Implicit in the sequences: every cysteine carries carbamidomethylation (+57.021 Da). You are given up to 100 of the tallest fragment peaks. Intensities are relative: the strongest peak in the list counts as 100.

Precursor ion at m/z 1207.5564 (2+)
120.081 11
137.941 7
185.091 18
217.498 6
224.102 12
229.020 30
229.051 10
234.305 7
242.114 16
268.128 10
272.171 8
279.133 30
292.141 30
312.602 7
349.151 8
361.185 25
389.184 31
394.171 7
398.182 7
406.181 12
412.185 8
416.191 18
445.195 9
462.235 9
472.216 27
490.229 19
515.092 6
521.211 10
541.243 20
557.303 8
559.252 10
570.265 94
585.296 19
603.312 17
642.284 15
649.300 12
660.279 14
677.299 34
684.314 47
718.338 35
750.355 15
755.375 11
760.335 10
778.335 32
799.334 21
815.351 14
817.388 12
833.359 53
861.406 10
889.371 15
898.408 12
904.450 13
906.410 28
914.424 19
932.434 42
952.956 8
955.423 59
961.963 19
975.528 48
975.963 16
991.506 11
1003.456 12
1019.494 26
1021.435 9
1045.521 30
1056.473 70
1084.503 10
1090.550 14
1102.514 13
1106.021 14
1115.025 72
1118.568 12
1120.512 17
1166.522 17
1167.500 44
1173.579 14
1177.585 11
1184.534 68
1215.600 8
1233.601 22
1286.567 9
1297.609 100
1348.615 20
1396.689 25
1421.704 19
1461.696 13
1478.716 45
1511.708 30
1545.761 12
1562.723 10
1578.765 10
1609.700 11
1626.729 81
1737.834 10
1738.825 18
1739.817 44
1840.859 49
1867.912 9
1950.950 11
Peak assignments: 272.171 -> y2 | 975.528 -> y9 | 1090.550 -> y10 | 1177.585 -> y11 | 1421.704 -> y13 | 1478.716 -> y14 | 1737.834 -> y16 | 349.151 -> b3 | 1461.696 -> y14-NH3 | 120.081 -> immonium F | 1738.825 -> y16 13C
Call: NSFQAECVGPFSDPLASSTFPR (90%)
Mods: only the fixed ones
Explained intensity: 9%
Bonds covered: 8 of 21
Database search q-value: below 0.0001
From protein: Disks large-associated protein 1 (DLGAP1, O14490)
Location: 51-72
Taxon: Homo sapiens

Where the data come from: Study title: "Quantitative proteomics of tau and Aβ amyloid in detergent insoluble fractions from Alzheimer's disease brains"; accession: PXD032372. Taxon: Homo sapiens. Experimental condition: material: frontal cortex; clinical group: Alzheimer's disease. The proteins had been digested by trypsin. Which instrument and fragmentation? Orbitrap Eclipse and HCD.